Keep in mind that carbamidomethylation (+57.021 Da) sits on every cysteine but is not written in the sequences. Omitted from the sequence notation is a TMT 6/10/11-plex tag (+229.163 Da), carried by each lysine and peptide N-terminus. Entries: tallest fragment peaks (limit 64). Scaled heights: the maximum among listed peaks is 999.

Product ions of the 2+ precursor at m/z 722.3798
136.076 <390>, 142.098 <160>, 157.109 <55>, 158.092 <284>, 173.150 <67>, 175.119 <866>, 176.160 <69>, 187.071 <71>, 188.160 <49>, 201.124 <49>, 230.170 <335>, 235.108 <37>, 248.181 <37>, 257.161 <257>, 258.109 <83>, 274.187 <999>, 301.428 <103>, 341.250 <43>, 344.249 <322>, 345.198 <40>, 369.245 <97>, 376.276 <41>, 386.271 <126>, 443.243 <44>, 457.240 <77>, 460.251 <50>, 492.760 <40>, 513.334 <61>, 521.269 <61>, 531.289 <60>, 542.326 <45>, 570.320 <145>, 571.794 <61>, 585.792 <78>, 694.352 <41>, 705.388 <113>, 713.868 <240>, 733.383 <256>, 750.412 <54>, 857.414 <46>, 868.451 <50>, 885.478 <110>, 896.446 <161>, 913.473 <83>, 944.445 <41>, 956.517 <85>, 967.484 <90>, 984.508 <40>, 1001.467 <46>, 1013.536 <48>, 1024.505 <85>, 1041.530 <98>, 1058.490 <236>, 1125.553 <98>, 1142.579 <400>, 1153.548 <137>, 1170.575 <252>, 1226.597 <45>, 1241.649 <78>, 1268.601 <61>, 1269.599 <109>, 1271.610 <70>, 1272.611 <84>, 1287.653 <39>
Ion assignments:
y2: 274.187
y1: 175.119
a9: 1142.579
immonium Y: 136.076
cleaved tag: 230.170
y1-17: 158.092
y2-17: 257.161
b5-17: 733.383
b9: 1170.575
precursor-17^2: 713.868
y10: 1058.490
b6-17: 896.446
b4-17: 570.320
b9-17: 1153.548
b1: 386.271
a6: 885.478
b8: 1041.530
b7-17: 967.484
b8-17: 1024.505
a7: 956.517
b6: 913.473
AGE internal: 258.109
b9^2: 585.792
b6^2: 457.240
GE internal: 187.071
b8^2: 521.269
y5: 531.289
y1-18: 157.109
b5: 750.412
y4: 460.251
a8: 1013.536
y9: 1001.467
y7: 857.414
y6: 694.352
y8: 944.445
b7: 984.508
b7^2: 492.760
YA internal: 235.108
Possible sequences:
1. RGGSYYAGEVR: 0.99
Formula: C60[13C]4H99N18[15N]O19
Mass error: -1.3 ppm
Matched intensity: 76%
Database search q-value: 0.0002
Protein match: Apical junction component 1 homolog (Ajm1, A2AJA9)
Position in protein: 322-332
Taxon: Mus musculus
Precursor neutral mass: 1442.745 Da
Residues the ladder does not order: none

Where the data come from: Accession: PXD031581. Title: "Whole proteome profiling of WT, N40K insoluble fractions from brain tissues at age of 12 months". Species of origin: Mus musculus. The sample: run type: fraction series; material: hippocampus; time: 12 months of age; extract: RIPA-insoluble fraction (8 M urea, 2% SDS); tmt mix: wild type and N40K transgenic; fraction: 30. Digestion: trypsin. The measurements used Q Exactive HF as the mass spectrometer and HCD for fragmentation.